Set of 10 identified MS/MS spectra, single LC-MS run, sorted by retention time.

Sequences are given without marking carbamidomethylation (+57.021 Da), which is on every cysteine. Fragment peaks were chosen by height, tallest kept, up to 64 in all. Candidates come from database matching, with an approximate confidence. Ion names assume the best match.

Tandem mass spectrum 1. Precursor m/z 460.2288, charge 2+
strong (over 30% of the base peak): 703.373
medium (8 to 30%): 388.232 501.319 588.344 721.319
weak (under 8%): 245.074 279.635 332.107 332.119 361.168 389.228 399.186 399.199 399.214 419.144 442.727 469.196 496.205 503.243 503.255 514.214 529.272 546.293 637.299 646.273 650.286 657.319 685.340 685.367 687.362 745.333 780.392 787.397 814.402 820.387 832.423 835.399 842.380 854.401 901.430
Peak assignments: y6 (703.373) | y5 (588.344) | y3 (388.232) | y4 (501.319) | y6-H2O (685.367) | y7 (832.423) | b3 (332.107) | y7-H2O (814.402) | b5-H2O (514.214) | b7 (745.333) | b6 (646.273) | b4 (419.144)
First choice: SEDSLNVR
Probability correct: 0.99
Mods: none
Bonds covered: 7 of 7

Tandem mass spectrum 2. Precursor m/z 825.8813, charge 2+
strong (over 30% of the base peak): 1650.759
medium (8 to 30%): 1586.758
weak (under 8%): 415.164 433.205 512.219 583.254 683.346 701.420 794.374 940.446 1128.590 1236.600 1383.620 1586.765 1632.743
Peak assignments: precursor (1650.759) | y11 (1236.600) | b4 (415.164) | y7-H2O (794.374) | y12 (1383.620) | y6 (683.346) | y8 (940.446) | y4 (433.205) | b6 (583.254) | b5 (512.219)
First choice: (-17.03)-QGVM(+15.99)PAQQEHLGNDK
Probability correct: 0.90
Mods: cyclisation to pyroglutamate on the N-terminus and oxidation on M4
Bonds covered: 7 of 14

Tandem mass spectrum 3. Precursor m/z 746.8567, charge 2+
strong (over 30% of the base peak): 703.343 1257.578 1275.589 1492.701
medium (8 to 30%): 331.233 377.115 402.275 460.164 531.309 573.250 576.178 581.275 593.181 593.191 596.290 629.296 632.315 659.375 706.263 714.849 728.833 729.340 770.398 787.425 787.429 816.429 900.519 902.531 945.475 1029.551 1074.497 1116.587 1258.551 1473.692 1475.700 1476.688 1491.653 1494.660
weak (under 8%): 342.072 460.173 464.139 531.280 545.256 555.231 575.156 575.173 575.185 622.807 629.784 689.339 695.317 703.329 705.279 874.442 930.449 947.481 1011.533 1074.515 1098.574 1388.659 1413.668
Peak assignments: precursor (1492.701) | y6 (659.375) | y11 2+ (632.315) | y10 (1116.587) | y7 (787.429) | y8 (900.519) | precursor-CH4SO 2+ (714.849) | y7-NH3 (770.398) | b3 (377.115) | y3 (331.233) | y9 (1029.551) | y5 (531.309) | b5 (593.191) | y4 (402.275) | b6 (706.263) | y9-H2O (1011.533) | b5-H2O (575.173) | b4 (464.139) | y12 2+ (689.339) | y10-H2O (1098.574)
First choice: DNM(+15.99)SEIQQEAAIK
Probability correct: 0.99
Mods: oxidation on M3
Bonds covered: 10 of 12

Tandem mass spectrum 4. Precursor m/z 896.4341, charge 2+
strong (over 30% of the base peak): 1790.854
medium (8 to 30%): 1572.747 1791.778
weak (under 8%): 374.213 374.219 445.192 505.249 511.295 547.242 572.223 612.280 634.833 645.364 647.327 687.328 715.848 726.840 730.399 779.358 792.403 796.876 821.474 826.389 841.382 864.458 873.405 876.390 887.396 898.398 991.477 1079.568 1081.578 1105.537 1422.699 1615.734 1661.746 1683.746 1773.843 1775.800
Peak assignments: y6 (645.364) | y3 (374.213) | b4 (445.192) | y7 (792.403) | y10 (1105.537) | y15-NH3 (1661.746)
First choice: ISDEELNQAM(+15.99)GTIAQR
Probability correct: 0.90
Mods: oxidation on M10
Bonds covered: 5 of 15

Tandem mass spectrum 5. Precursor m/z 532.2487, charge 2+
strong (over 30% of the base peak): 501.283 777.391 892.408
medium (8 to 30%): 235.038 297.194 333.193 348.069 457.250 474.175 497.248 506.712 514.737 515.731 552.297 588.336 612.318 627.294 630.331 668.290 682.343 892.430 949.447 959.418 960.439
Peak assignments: y4 (501.283) | y6 (777.391) | y5-H2O (612.318) | y7 (892.430) | y2 (333.193) | y8 (949.447) | y5 (630.331)
First choice: NGDFEPAWK
Probability correct: 0.99
Mods: none
Bonds covered: 6 of 8

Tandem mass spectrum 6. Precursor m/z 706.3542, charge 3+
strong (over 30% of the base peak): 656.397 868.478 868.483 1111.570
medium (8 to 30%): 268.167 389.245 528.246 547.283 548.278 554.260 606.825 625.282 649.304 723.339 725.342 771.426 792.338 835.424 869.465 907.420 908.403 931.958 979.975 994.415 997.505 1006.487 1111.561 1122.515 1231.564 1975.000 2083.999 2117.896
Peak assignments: y8 (868.478) | y6 (656.397) | y7 (771.426) | y3 (389.245) | b10 (1006.487) | y10 (1111.561) | b9 (907.420) | b12-H2O (1231.564) | y18 (1975.000) | y10-H2O 2+ (547.283) | int. PAV (268.167) | y9 (997.505)
First choice: AAISSYEGQVNEPDPAVLEK
Probability correct: 0.90
Mods: none
Bonds covered: 8 of 19

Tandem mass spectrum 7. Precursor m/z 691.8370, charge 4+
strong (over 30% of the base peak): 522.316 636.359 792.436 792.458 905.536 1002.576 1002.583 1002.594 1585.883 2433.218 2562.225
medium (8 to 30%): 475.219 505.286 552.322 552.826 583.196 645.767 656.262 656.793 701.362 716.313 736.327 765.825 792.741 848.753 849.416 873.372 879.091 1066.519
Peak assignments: y21 (2433.218) | y9 (1002.583) | y4 (522.316) | y5 (636.359) | y7 (792.458) | y22 (2562.225) | y8 (905.536) | y10 2+ iso1 (552.826) | int. PFET (475.219) | y4-NH3 (505.286) | y10 2+ (552.322) | y18 2+ (1066.519) | y20 3+ (792.741)
First choice: MAEGPFPEHYEPFETPIGVNPLHR
Probability correct: 0.90
Mods: none
Bonds covered: 10 of 23

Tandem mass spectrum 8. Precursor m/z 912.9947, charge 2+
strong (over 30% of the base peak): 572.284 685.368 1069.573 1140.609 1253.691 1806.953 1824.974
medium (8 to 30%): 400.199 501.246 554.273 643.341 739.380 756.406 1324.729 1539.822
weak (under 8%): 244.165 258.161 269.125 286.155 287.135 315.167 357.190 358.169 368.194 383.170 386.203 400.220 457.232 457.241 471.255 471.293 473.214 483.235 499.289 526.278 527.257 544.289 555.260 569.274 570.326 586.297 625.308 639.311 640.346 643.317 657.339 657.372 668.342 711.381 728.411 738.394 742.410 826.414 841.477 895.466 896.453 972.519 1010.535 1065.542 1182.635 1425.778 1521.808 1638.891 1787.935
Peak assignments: y10 (1069.573) | precursor (1824.974) | y11 (1140.609) | y12 (1253.691) | b5 (572.284) | b6 (685.368) | b7 (756.406) | b5-H2O (554.273) | b4 (501.246) | y15 (1539.822) | b7-NH3 (739.380) | y6 (643.341) | y13 (1324.729) | b3 (400.199) | b6-NH3 (668.342) | y7 (742.410) | a5 (544.289) | int. NTAI (400.220) | b2 (286.155) | b4-H2O (483.235) | a6 (657.372) | y14 (1425.778) | a2 (258.161) | b7-H2O (738.394) | a7 (728.411) | int. VNTA (386.203) | y15-H2O (1521.808) | int. NTA (287.135) | b11 (1182.635) | b5-NH3 (555.260) | y4 (471.293) | b3-NH3 (383.170) | y16 (1638.891) | y8 (841.477) | int. NTA-H2O (269.125) | y9 (972.519) | y2 (244.165) | int. VNT (315.167)
First choice: WVNTAIAPMVVGDNLPK
Probability correct: 0.99
Mods: none
Bonds covered: 13 of 16

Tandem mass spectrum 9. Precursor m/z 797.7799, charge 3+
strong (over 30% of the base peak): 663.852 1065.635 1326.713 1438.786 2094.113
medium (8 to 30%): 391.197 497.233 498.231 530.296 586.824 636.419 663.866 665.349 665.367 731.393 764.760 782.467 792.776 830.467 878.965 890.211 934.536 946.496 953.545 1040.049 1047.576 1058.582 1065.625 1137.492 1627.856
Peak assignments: y12 2+ (663.852) | y12 (1326.713) | y19 (2094.113) | b9-H2O (934.536) | y15 (1627.856) | y19 2+ (1047.576) | y7 (830.467) | y10 2+ (586.824) | y3 (391.197) | y6 (731.393) | b10 (1065.625) | y9 (1058.582) | int. PGNLD (497.233) | b6 (636.419)
First choice: ALLPQLQSTLPGNLDVQVLTDR
Probability correct: 0.90
Mods: none
Bonds covered: 9 of 21

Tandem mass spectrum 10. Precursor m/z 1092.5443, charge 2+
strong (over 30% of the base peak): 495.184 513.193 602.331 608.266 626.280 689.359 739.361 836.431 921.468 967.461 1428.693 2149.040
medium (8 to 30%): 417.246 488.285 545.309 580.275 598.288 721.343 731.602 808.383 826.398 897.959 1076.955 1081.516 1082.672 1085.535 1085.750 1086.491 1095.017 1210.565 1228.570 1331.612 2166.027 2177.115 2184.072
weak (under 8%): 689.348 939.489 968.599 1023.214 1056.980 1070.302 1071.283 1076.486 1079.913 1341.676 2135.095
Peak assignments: b7-NH3 (739.361) | b6-NH3 (626.280) | b5-NH3 (513.193) | y7 (689.359) | y8 (836.431) | y6 (602.331) | y13 (1428.693) | y9 (967.461) | b8-NH3 (826.398) | y5 (545.309) | y11 (1228.570) | y3 (417.246) | y10 (1081.516) | b12-NH3 (1331.612) | y17-H2O 2+ (897.959) | y11-H2O (1210.565) | y4 (488.285) | b9-NH3 (939.489) | y12 (1341.676)
First choice: QNEGTILSLFNMFSGGALER
Probability correct: 0.99
Mods: none
Bonds covered: 11 of 19

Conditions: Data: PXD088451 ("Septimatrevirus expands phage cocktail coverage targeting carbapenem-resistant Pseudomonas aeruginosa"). Septimatrevirus and Pbunavirus phages were isolated and characterized for host range against carbapenem-resistant Pseudomonas aeruginosa, cytotoxicity and cocktail stability. Proteomics was used to characterize a purified phage preparation (virion proteins); a single run is deposited. Protease used: trypsin. Acquisition instrument: timsTOF HT.